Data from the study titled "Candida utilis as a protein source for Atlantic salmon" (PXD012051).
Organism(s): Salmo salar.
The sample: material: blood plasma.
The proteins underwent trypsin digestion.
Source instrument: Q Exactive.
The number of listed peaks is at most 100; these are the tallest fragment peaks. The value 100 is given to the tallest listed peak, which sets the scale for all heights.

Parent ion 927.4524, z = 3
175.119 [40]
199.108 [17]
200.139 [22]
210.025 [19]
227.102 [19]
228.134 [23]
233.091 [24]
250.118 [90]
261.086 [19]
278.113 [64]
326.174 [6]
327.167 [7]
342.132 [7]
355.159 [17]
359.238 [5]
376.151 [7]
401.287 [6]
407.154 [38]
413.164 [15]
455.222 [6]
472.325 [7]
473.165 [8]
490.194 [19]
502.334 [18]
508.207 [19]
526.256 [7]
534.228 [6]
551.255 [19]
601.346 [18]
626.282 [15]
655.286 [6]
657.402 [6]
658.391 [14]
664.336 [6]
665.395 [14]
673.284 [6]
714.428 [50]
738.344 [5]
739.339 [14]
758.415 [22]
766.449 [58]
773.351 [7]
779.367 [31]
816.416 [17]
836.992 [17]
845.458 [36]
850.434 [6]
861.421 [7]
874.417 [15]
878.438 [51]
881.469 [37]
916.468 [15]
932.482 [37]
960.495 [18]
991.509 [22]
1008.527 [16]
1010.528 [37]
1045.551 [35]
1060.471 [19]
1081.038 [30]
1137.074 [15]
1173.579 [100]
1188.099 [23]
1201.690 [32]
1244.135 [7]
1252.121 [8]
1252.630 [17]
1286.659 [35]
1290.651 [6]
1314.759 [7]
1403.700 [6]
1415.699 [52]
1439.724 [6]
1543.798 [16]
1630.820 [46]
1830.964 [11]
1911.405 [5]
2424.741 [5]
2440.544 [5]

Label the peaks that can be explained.
175.119 [y1] | 401.287 [y3] | 502.334 [y4] | 665.395 [y5] | 766.449 [y6] | 881.469 [y7] | 1010.528 [y8] | 1173.579 [y9] | 1286.659 [y10] | 1415.699 [y11] | 1543.798 [y12] | 1630.820 [y13] | 1830.964 [y15] | 1137.074 [y19^2] | 1252.121 [y21^2] | 278.113 [b2] | 407.154 [b3] | 508.207 [b4] | 261.086 [b2-17] | 490.194 [b4-18] | 739.339 [b13-17^2] | 250.118 [a2] | 1252.630 [y21^2 isotope]

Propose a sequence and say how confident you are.
NYETIAEETVSKEIYEDTYTLLR
Estimated confidence: 99%

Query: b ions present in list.
b2, b3 and b4.

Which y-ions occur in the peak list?
y1, y3, y4, y5, y6, y7, y8, y9, y10, y11, y12, y13, y15, y19 and y21.